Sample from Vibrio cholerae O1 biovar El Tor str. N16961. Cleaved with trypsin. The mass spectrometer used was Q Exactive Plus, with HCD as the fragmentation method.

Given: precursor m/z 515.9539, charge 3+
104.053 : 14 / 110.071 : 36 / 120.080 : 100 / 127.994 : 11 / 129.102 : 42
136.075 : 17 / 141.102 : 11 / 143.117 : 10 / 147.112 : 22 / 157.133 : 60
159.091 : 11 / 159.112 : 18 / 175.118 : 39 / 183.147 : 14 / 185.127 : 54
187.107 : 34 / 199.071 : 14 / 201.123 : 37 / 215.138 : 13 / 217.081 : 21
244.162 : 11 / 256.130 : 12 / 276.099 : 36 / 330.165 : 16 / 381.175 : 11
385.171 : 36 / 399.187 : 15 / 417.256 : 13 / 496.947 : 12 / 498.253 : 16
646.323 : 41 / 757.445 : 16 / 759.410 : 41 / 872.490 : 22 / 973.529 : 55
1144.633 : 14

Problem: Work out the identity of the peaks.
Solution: 175.118 y1+, 417.256 y3+, 646.323 y5+, 759.410 y6+, 872.490 y7+, 973.529 y8+, 185.127 b2+, 157.133 a2+, 244.162 a3+, 276.099 int SMG, 104.053 imm. M

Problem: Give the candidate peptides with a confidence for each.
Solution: IASMGLTLLNDKNR
Probability correct: 99%

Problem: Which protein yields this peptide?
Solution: TRAP C4-dicarboxylate transport system permease DctM subunit domain-containing protein (VC_0429, Q9KUT6), residues 781 to 794.

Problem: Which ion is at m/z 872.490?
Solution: m/z 872.490 is labelled y7+, which refers to the last 7 residues (LLNDKNR), charge 1+.

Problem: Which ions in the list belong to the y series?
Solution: y1, y3, y5, y6, y7 and y8.